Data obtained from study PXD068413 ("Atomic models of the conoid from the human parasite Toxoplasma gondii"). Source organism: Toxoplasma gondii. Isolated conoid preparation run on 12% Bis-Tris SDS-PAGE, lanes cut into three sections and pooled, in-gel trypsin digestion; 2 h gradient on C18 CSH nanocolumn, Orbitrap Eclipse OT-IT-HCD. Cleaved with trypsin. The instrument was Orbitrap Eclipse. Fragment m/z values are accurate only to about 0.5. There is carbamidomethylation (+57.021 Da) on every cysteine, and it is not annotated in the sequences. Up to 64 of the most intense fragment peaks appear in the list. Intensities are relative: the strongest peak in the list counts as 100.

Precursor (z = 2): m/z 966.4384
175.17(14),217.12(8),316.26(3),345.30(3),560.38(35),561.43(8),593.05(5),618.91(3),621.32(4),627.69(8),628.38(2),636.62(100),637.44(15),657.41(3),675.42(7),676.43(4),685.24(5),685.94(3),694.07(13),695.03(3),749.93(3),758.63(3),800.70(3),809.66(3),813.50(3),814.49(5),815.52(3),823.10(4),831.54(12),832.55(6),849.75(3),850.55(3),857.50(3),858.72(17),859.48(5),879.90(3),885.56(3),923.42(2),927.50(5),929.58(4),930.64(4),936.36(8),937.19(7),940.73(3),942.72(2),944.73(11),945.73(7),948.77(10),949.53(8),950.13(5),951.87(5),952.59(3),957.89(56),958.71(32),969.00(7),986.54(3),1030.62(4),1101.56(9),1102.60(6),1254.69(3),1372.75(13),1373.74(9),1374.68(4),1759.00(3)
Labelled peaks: 175.17 = y1 +R; 345.30 = y3 +GL; 560.38 = y5 +SQ; 675.42 = y6 +D; 831.54 = y7 +R; 593.05 = y10²⁺ +HTD; 636.62 = y11²⁺ +S; 694.07 = y12²⁺ +D; 758.63 = y13²⁺ +E; 858.72 = y15²⁺ +VT; 217.12 = b2 +SE; 316.26 = b3 +V; 885.56 = b8; 986.54 = b9 +T; 1101.56 = b10 +D; 1372.75 = b12 +RD; 657.41 = y6-H2O; 813.50 = y7-H2O; 814.49 = y7-NH3; 929.58 = y8-NH3; 1030.62 = y9-NH3; 1254.69 = y11-NH3; 857.50 = a8; 957.89 = precursor-H2O²⁺; 561.43 = y5 isotope; 676.43 = y6 isotope; 815.52 = y7-NH3 isotope; 832.55 = y7 isotope; 1102.60 = b10 isotope; 1373.74 = b12 isotope
Peptide: SEVTEDSHTDRDSQGLR
Reliability: confident, 99%
PTMs: none | Chemical formula: C75H122N26O34 | Monoisotopic mass: 1930.8617 Da | Precursor error: +0.3 ppm | Explained intensity: 65% | Cleavages seen: 13 of 16 | Protein: Uncharacterized protein (TGME49_214880, S8GDJ8) | Species: Toxoplasma gondii | Precursor neutral mass: 1930.862 Da